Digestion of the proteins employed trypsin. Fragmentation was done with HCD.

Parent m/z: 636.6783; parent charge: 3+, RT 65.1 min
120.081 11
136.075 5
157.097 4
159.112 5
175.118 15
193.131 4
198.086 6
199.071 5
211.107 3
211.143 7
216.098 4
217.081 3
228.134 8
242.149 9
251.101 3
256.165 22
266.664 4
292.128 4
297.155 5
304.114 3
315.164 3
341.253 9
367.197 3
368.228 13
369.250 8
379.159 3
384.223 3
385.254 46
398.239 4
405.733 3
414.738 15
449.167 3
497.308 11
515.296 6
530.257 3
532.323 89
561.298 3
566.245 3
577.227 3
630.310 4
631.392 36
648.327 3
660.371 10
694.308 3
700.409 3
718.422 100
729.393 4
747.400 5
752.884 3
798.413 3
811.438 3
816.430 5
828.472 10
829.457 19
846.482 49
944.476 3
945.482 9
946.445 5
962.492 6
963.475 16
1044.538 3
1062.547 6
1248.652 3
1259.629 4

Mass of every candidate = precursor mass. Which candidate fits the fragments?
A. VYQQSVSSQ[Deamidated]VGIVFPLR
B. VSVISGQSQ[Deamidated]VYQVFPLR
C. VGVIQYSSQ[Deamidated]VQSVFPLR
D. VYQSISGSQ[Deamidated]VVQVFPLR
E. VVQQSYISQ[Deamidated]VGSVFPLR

Answer: C, VGVIQYSSQ[Deamidated]VQSVFPLR.

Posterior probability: 99%
Peak identities: 175.118 is y_1, 385.254 is y_3, 193.131 is y_3++, 532.323 is y_4, 266.664 is y_4++, 631.392 is y_5, 718.422 is y_6, 846.482 is y_7, 1248.652 is y_11, 157.097 is b_2, 256.165 is b_3, 369.250 is b_4, 497.308 is b_5, 660.371 is b_6, 747.400 is b_7, 963.475 is b_9, 1062.547 is b_10, 368.228 is y_3-NH3, 515.296 is y_4-NH3, 700.409 is y_6-H2O, 828.472 is y_7-H2O, 829.457 is y_7-NH3, 414.738 is y_7-H2O++, 729.393 is b_7-H2O, 816.430 is b_8-H2O, 946.445 is b_9-NH3, 1044.538 is b_10-H2O, 1259.629 is b_12-H2O, 341.253 is a_4, 198.086 is int. QS-H2O, 199.071 is int. SQ[Deamidated]-H2O, 211.143 is int. PL, 216.098 is int. QS, 217.081 is int. SQ[Deamidated], 228.134 is int. VQ, 242.149 is int. IQ, 251.101 is int. YS, 292.128 is int. QY, 297.155 is int. VQS-H2O, 304.114 is int. SSQ[Deamidated], 315.164 is int. VQS, 379.159 is int. QYS, 398.239 is int. GVIQ, 120.081 is imm F, 136.075 is imm Y